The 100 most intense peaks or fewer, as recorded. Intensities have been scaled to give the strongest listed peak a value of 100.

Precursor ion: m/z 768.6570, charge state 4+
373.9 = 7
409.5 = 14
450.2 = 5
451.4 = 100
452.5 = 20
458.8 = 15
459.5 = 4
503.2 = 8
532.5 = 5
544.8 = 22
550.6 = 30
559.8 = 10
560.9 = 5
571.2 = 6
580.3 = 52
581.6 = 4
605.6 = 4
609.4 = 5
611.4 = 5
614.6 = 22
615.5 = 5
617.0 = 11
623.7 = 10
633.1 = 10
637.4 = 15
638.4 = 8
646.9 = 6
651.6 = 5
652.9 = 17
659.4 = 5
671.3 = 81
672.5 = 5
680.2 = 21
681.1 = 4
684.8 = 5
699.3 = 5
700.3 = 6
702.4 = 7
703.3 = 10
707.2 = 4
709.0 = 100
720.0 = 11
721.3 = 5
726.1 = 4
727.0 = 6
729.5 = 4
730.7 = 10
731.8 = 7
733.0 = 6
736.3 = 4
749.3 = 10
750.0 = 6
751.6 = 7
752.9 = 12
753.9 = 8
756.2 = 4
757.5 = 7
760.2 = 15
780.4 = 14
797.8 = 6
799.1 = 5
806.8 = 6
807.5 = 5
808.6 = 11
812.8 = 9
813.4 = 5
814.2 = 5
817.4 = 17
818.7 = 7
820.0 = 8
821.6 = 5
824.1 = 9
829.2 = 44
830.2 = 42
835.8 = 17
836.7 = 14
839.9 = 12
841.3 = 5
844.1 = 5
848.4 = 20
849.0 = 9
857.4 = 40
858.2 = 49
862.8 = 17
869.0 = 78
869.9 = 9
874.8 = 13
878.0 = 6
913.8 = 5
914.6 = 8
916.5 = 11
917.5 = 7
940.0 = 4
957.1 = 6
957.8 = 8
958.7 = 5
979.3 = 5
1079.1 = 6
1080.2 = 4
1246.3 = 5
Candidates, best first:
1) (tmtpro)-AEQLAVNGASLGPSIS(ph)EPDLTSVK(tmtpro): 35%
2) (tmtpro)-AEQLAVNGASLGPSISEPDLT(ph)SVK(tmtpro): 30%
3) (tmtpro)-AEQLAVNGASLGPS(ph)ISEPDLTSVK(tmtpro): 25%
4) (tmtpro)-AEQLAVNGASLGPSISEPDLTS(ph)VK(tmtpro): 5%
Same sequence; the site is what is uncertain.
Source protein: Tyrosine-protein phosphatase non-receptor type 14 (Ptpn14, Q62130)
Location: 796-819
Precursor neutral mass: 3070.599 Da
Peak assignments under the best match: 451.4 (y(1)); 829.2 (y(12)++); 857.4 (y(13)++ or b(15)++); 550.6 (y(2)); 452.5 (y(1) iso1); 817.4 (b(5)); 637.4 (y(3)); 780.4 (y(11)++ or y(12)-H3PO4++); 916.5 (b(6)); 808.6 (y(13)-H3PO4++); 917.5 (b(6) iso1)

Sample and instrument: The sample was sourced from Mus musculus. Conditions of this sample: strain: Collaborative Cross strains (mixed in multiplex); material: kidney; treatment: fasted 6 hours; extract: Fe-NTA phosphopeptide enrichment; multiplexed samples: male and female mice of 58 Collaborative Cross strains plus pooled reference. The protease used was Lys-C. Fragmentation method: CID. Fragment m/z values are accurate only to about 0.5.